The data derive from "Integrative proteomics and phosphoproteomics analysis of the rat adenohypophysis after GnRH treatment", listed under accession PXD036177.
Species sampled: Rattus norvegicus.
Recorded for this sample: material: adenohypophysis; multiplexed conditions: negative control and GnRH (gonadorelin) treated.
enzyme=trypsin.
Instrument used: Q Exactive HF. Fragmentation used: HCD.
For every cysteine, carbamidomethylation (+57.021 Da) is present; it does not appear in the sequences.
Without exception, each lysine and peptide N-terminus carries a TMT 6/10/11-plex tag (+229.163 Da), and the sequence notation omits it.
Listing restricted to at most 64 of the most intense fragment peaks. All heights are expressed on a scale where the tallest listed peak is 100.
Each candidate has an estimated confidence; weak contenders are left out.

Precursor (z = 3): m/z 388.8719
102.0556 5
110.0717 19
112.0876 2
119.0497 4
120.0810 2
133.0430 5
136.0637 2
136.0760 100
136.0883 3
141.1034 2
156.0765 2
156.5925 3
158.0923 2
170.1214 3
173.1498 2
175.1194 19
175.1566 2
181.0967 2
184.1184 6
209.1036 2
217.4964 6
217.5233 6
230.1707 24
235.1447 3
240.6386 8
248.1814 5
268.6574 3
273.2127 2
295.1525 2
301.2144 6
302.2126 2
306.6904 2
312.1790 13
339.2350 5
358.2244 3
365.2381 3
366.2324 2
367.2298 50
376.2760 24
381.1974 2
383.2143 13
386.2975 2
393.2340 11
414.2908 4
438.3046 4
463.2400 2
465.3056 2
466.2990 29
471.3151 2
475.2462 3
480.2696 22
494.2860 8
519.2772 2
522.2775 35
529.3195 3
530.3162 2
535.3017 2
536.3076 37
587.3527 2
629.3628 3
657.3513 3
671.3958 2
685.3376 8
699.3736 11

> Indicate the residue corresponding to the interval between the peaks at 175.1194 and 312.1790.
A residue mass of 137.0589, that of histidine (H), matches the observed gap of 137.0596.

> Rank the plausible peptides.
YEYPAHR [almost certain, 99%]

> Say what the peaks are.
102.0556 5 immonium E
110.0717 19 immonium H
112.0876 2 immonium R-NH3
119.0497 4 ?
120.0810 2 ?
133.0430 5 ?
136.0637 2 ?
136.0760 100 immonium Y
136.0883 3 ?
141.1034 2 ?
156.0765 2 ?
156.5925 3 y2^2
158.0923 2 y1-NH3
170.1214 3 ?
173.1498 2 ?
175.1194 19 y1
175.1566 2 ?
181.0967 2 ?
184.1184 6 ?
209.1036 2 internal-AH
217.4964 6 ?
217.5233 6 ?
230.1707 24 cleaved tag
235.1447 3 ?
240.6386 8 y4^2
248.1814 5 ?
268.6574 3 ?
273.2127 2 ?
295.1525 2 y2-NH3
301.2144 6 ?
302.2126 2 ?
306.6904 2 ?
312.1790 13 y2
339.2350 5 ?
358.2244 3 ?
365.2381 3 a1
366.2324 2 ?
367.2298 50 ?
376.2760 24 ?
381.1974 2 ?
383.2143 13 y3
386.2975 2 ?
393.2340 11 b1
414.2908 4 ?
438.3046 4 ?
463.2400 2 y4-NH3
465.3056 2 ?
466.2990 29 ?
471.3151 2 ?
475.2462 3 ?
480.2696 22 y4
494.2860 8 a2
519.2772 2 ?
522.2775 35 b2
529.3195 3 ?
530.3162 2 ?
535.3017 2 ?
536.3076 37 ?
587.3527 2 ?
629.3628 3 ?
657.3513 3 a3
671.3958 2 ?
685.3376 8 b3
699.3736 11 ?

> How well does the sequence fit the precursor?
Theory gives m/z 388.8715; the error is then +1.0 ppm.